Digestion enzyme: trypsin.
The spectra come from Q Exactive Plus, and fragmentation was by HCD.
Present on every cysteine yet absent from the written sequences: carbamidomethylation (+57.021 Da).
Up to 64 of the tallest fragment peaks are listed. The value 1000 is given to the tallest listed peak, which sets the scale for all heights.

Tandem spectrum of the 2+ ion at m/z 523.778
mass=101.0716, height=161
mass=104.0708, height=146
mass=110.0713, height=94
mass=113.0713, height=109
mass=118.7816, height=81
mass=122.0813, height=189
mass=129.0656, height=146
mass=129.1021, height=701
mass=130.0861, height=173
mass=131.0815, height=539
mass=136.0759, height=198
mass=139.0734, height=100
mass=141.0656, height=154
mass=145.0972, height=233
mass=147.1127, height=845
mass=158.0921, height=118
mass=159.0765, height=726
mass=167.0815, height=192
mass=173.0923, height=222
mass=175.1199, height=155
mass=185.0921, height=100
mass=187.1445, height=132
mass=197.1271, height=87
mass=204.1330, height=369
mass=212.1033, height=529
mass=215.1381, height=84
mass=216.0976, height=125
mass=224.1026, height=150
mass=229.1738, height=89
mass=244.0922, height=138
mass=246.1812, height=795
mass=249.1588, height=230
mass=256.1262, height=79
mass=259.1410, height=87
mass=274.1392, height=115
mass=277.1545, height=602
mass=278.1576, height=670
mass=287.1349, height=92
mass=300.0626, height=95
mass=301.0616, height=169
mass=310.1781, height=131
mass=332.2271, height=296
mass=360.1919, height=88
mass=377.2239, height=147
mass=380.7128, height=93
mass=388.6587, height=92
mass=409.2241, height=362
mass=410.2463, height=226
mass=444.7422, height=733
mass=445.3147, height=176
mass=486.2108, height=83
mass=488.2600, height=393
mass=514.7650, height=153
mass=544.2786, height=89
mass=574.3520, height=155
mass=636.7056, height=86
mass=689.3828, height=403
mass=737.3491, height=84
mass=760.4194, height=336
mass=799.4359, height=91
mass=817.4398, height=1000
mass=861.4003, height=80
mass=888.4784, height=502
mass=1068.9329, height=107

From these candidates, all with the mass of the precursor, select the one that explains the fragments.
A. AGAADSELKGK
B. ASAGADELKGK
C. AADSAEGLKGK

(B)
Matches among the b and y ions: 7 for A, 15 for B and 5 for C.

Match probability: 99%
Labelled peaks: 101.0716 = internal-AG-CO; 129.0656 = internal-AG; 129.1021 = y1-H2O; 130.0861 = y1-NH3; 131.0815 = a2; 141.0656 = b2-H2O; 147.1127 = y1; 159.0765 = b2; 204.1330 = y2; 212.1033 = b3-H2O; 216.0976 = internal-SAG; 244.0922 = internal-GAD; 259.1410 = a4; 287.1349 = b4; 332.2271 = y3; 380.7128 = y7++; 409.2241 = y8++; 444.7422 = y9++; 445.3147 = y4; 488.2600 = y10++; 574.3520 = y5; 689.3828 = y6; 760.4194 = y7; 799.4359 = y8-H2O; 817.4398 = y8; 888.4784 = y9